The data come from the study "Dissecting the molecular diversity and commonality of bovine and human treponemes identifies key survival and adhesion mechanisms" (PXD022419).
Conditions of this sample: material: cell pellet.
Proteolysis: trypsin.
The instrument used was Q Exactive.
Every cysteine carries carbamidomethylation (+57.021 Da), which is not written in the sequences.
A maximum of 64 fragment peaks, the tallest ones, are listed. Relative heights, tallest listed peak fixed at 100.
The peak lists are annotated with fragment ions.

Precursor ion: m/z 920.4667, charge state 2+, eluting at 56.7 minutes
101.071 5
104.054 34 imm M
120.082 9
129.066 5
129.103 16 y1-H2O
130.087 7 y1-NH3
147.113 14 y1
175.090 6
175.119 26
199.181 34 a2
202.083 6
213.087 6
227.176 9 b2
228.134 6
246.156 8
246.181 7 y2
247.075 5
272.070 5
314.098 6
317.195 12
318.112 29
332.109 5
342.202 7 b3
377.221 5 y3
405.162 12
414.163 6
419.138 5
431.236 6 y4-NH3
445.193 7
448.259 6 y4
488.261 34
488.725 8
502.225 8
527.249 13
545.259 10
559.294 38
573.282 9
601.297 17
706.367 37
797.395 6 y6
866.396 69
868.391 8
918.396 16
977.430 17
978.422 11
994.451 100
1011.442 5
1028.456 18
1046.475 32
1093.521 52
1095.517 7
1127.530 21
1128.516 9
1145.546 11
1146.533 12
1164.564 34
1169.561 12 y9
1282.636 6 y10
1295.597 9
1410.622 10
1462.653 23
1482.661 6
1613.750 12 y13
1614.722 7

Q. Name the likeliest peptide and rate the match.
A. IIDSEIDEKYWAMVK - secure
Likely interfering peptide: ETSNIKDGSNVMADMAVQCFAGNAAR, 3+, precursor 919.75. Ions: 175.119 y1, 246.156 y2, 317.195 y3, 545.259 b5, 559.294 y6, 706.367 y7, 866.396 y8, 994.451 y9, 1046.475 b10, 1093.521 y10, 1145.546 b11, 1164.564 y11, 1295.597 y12, 1410.622 y13, 1462.653 b14